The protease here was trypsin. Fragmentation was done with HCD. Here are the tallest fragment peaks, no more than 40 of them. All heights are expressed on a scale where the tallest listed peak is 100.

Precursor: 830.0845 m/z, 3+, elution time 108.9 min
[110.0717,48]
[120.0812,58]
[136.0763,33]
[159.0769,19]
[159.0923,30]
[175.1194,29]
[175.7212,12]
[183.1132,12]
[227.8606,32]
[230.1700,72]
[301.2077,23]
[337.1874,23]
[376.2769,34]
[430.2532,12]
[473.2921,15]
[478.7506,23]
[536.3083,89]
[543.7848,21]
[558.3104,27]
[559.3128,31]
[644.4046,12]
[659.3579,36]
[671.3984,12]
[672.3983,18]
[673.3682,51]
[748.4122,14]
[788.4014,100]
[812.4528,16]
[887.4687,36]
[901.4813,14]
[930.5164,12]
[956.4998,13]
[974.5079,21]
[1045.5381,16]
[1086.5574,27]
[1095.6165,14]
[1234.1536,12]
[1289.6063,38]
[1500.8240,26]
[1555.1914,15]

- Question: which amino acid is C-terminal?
  Lysine (K).

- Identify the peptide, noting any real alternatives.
  [+229.1629]-AATGEEVSAEDLGGADLHC[+57.0215]K[+229.1629] - 99%

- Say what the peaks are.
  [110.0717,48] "imm H"
[120.0812,58] "unknown"
[136.0763,33] "unknown"
[159.0769,19] "internal TG"
[159.0923,30] "unknown"
[175.1194,29] "unknown"
[175.7212,12] "unknown"
[183.1132,12] "unknown"
[227.8606,32] "unknown"
[230.1700,72] "tag ion"
[301.2077,23] "b1"
[337.1874,23] "y3²⁺"
[376.2769,34] "y1"
[430.2532,12] "unknown"
[473.2921,15] "b3"
[478.7506,23] "unknown"
[536.3083,89] "y2"
[543.7848,21] "y8²⁺"
[558.3104,27] "unknown"
[559.3128,31] "unknown"
[644.4046,12] "unknown"
[659.3579,36] "b5"
[671.3984,12] "unknown"
[672.3983,18] "unknown"
[673.3682,51] "y3"
[748.4122,14] "unknown"
[788.4014,100] "b6"
[812.4528,16] "unknown"
[887.4687,36] "b7"
[901.4813,14] "y5"
[930.5164,12] "unknown"
[956.4998,13] "b8-H2O"
[974.5079,21] "b8"
[1045.5381,16] "b9"
[1086.5574,27] "y8"
[1095.6165,14] "unknown"
[1234.1536,12] "unknown"
[1289.6063,38] "b11"
[1500.8240,26] "unknown"
[1555.1914,15] "unknown"